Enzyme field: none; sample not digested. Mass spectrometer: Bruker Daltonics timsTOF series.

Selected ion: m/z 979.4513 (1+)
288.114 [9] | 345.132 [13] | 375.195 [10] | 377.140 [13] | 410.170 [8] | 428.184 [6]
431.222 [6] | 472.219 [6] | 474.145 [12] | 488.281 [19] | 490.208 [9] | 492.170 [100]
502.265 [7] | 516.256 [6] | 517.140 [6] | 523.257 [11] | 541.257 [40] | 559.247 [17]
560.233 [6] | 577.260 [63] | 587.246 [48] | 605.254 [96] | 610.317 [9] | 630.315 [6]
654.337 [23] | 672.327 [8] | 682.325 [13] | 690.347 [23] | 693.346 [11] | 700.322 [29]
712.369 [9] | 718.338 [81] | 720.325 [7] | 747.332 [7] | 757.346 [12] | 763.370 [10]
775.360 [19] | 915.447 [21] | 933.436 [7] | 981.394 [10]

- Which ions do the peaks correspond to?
  - 288.114: b3
- 345.132: b4
- 375.195: y3
- 377.140: internal TAGM[Oxidation]
- 431.222: internal GM[Oxidation]IL
- 488.281: y4
- 492.170: b5
- 541.257: b6-64
- 577.260: a6
- 587.246: b6-18
- 605.254: b6
- 654.337: b7-64
- 690.347: a7
- 700.322: b7-18
- 718.338: b7
- 757.346: b8-18
- 763.370: y7
- 775.360: b8
- 915.447: parent-64

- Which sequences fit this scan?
  DTAGM[Oxidation]ILGW [almost certain]

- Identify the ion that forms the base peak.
  The ion b5 accounts for m/z 492.170: the first 5 residues (DTAGM), charge 1+.

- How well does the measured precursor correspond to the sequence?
  Computed m/z 979.4553, giving -4.1 ppm error.

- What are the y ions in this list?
  y3, y4 and y7.